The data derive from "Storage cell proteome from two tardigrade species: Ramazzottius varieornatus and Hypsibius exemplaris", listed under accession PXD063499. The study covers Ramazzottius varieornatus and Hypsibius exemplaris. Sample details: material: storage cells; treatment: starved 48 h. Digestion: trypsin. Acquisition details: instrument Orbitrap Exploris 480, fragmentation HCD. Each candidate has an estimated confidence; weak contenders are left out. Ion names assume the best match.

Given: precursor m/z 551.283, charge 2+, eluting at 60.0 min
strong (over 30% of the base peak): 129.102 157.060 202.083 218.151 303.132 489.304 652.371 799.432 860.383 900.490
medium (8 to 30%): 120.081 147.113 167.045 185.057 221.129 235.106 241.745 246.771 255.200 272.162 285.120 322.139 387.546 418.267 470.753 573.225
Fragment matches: {"y1": 147.113, "y2": 218.151, "y4": 418.267, "y5": 489.304, "y6": 652.371, "y7": 799.432, "y8": 900.490, "b2": 202.083, "b3": 303.132, "y1-H2O": 129.102, "b2-NH3": 185.057, "b3-H2O": 285.120, "internal-YA": 235.106, "internal-ASI": 272.162, "internal-YAS": 322.139, "F immonium": 120.081}
Rank 1: SNTFYASIAK (very strong)
Modifications: none
Elemental formula: C50H76N12O16
Theoretical neutral mass: 1100.5502 Da
Cleavages seen: 7 of 9
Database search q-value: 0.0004
Source protein: Medium-chain specific acyl-CoA dehydrogenase, mitochondrial (BV898_17304, A0A9X6NF64)
Residues the ladder does not order: S1-N2, S7-I8